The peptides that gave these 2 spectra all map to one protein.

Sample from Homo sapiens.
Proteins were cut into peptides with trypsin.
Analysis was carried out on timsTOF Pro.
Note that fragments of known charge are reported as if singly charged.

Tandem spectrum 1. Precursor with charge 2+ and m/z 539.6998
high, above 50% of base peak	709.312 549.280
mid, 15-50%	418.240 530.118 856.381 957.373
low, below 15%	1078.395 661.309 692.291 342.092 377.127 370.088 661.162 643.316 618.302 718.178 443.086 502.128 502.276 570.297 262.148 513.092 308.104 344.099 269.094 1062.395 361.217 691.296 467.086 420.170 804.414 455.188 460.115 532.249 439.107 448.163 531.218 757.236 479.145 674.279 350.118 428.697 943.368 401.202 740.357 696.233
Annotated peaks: [(262.15, "y(2) +SR"), (361.22, "y(3) +V"), (418.24, "y(4) +G"), (549.28, "y(5) +M"), (709.31, "y(6) +C[Carbamidomethyl]"), (856.38, "y(7) +F"), (428.70, "y(7)²⁺"), (370.09, "b(2) +C[Cysteinyl]F"), (530.12, "b(3) +C[Carbamidomethyl]"), (661.16, "b(4) +M"), (718.18, "b(5) +G"), (532.25, "y(5)-NH3"), (691.30, "y(6)-H2O"), (692.29, "y(6)-NH3"), (342.09, "a(2)"), (502.13, "a(3)"), (1078.40, "precursor"), (308.10, "int FC[Carbamidomethyl]")]
Peptide call: C[Cysteinyl]FC[Carbamidomethyl]MGVSR
Chance of being right: 90%

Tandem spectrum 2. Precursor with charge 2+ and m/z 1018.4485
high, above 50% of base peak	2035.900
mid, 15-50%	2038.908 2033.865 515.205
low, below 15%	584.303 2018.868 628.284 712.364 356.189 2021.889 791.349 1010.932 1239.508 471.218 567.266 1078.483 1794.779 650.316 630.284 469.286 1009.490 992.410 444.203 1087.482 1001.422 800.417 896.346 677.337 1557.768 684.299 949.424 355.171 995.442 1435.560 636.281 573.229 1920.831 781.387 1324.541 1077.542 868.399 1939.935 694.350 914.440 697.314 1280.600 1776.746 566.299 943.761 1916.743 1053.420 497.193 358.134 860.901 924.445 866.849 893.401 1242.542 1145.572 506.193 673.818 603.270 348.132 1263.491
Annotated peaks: [(355.17, "y(3) +QAH"), (515.21, "y(4) +C[Carbamidomethyl]"), (628.28, "y(5) +I"), (791.35, "y(6) +Y"), (949.42, "y(8) +GT"), (1324.54, "y(11) +SC[Carbamidomethyl]Q"), (1794.78, "y(15)"), (356.19, "b(3) +IQN"), (469.29, "b(4) +L"), (584.30, "b(5) +D"), (712.36, "b(6) +Q"), (1087.48, "b(9) +SC[Carbamidomethyl]Q"), (497.19, "y(4)-H2O"), (1435.56, "y(12)-NH3"), (1776.75, "y(15)-H2O"), (566.30, "b(5)-H2O"), (567.27, "b(5)-NH3"), (694.35, "b(6)-H2O"), (781.39, "b(7)-H2O"), (2035.90, "precursor"), (471.22, "int QNLD")]
Peptide call: IQNLDQSC[Carbamidomethyl]QGTYIC[Carbamidomethyl]QAH
Chance of being right: 99%

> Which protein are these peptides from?
Basement membrane-specific heparan sulfate proteoglycan core protein (HSPG2, P98160).